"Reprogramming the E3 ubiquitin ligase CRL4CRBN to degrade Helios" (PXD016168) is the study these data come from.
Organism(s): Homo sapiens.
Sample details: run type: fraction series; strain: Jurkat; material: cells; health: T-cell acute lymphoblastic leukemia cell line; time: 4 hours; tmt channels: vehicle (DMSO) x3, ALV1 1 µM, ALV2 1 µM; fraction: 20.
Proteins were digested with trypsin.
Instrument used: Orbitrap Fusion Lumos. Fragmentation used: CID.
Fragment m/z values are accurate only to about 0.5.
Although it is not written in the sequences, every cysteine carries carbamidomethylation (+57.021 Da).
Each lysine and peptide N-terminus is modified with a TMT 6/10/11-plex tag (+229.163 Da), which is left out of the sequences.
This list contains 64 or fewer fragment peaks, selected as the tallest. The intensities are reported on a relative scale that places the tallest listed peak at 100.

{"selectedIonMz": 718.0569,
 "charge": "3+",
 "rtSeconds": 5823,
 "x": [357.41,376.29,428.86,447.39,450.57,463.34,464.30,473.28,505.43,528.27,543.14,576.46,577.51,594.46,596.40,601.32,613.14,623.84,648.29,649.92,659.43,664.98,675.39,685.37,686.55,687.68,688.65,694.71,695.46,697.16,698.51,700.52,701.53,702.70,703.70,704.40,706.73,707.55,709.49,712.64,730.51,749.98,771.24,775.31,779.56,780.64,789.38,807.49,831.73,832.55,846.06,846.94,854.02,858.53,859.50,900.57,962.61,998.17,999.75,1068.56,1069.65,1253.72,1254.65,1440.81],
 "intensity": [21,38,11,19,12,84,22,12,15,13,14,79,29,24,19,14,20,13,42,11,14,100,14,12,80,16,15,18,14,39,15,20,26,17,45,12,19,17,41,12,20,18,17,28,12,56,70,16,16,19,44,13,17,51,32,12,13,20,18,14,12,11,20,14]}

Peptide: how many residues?
14 residues.

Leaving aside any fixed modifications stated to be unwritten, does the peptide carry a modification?
Negative.

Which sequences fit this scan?
NEQEQPLGQWHLSK (confidence 99%)

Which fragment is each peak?
| m/z | ion |
|---|---|
| 357.41 | y4 2+ |
| 376.29 | y1 |
| 463.34 | y2 |
| 464.30 | y2 M+1 |
| 473.28 | b2 |
| 543.14 | y7 2+ |
| 576.46 | y3 |
| 577.51 | y3 M+1 |
| 601.32 | b3 |
| 648.29 | y9 2+ |
| 730.51 | b4 |
| 789.38 | b11 2+ |
| 858.53 | b5 |
| 859.50 | b5 M+1 |
| 1068.56 | b7 |
| 1069.65 | b7 M+1 |
| 1253.72 | b9 |

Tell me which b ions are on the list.
b2, b3, b4, b5, b7, b9 and b11.

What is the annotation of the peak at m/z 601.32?
m/z 601.32 corresponds to b3, i.e. the first 3 residues (NEQ), charge 1+.